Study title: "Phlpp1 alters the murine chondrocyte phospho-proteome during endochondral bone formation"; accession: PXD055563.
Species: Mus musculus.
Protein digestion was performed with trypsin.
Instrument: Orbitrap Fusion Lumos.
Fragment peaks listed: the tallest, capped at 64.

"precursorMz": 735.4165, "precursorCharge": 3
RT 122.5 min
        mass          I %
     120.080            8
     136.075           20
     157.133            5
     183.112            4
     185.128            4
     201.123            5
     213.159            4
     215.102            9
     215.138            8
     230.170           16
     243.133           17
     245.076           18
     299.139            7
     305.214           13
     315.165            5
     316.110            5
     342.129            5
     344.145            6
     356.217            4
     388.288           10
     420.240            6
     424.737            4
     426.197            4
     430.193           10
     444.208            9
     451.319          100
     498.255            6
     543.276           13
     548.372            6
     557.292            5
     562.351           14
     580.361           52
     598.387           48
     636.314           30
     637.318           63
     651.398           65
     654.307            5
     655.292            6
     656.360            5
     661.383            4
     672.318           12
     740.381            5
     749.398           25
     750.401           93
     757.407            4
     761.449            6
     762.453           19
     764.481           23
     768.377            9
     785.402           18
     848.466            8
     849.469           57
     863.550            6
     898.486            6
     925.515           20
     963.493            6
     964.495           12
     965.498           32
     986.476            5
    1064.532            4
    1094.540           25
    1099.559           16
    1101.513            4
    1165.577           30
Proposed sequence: LELSDNIISGGLEVLAEK[TMTpro]
Confidence: very strong
Precursor mass error: +0.2 ppm | Bond coverage: 11 of 17 | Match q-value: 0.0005 | Protein: Acidic leucine-rich nuclear phosphoprotein 32 family member E (Anp32e, P97822) | Observed mass: 2203.228 Da | Residues the ladder does not order: L1-E2, S4-N6, S9-G11, L12-E13
Fragment matches:
215.138	a2
243.133	b2
305.214	cleaved tag
315.165	int(ISGG)
356.217	b3
430.193	int(LSDN)
451.319	y1
562.351	y2-H2O
580.361	y2
651.398	y3
654.307	b6-H2O
655.292	b6-NH3
672.318	b6
757.407	a7
764.481	y4
768.377	b7-NH3
785.402	b7
863.550	y5
898.486	b8
1099.559	b11